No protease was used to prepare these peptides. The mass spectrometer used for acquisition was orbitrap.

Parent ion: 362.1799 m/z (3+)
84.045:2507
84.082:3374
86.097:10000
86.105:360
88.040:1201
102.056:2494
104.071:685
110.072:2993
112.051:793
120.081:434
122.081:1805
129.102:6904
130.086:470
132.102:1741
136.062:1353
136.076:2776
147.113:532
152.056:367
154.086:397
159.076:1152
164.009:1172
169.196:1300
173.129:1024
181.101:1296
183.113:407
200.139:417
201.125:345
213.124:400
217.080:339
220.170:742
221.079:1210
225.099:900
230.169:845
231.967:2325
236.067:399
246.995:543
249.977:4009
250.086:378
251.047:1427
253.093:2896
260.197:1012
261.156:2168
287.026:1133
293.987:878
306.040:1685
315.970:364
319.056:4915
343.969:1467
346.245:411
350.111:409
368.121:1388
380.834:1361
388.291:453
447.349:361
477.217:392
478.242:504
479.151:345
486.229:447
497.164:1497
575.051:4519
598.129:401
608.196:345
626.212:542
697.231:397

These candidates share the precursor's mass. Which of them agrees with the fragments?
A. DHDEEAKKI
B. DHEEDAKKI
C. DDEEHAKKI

The answer is DHDEEAKKI, option A. Matched b and y ions: 10 for A, 8 for B and 7 for C.

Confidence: confident
Fragment assignments: 84.05 = imm. E-18; 84.08 = imm. K-17; 86.10 = imm. L/I; 88.04 = a_1; 102.06 = imm. E; 110.07 = imm. H; 132.10 = y_1; 225.10 = a_2; 230.17 = y_4^2; 253.09 = b_2; 260.20 = y_2; 350.11 = b_3-18; 368.12 = b_3; 388.29 = y_3; 477.22 = b_8^2; 479.15 = b_4-18; 497.16 = b_4; 608.20 = b_5-18; 626.21 = b_5; 697.23 = b_6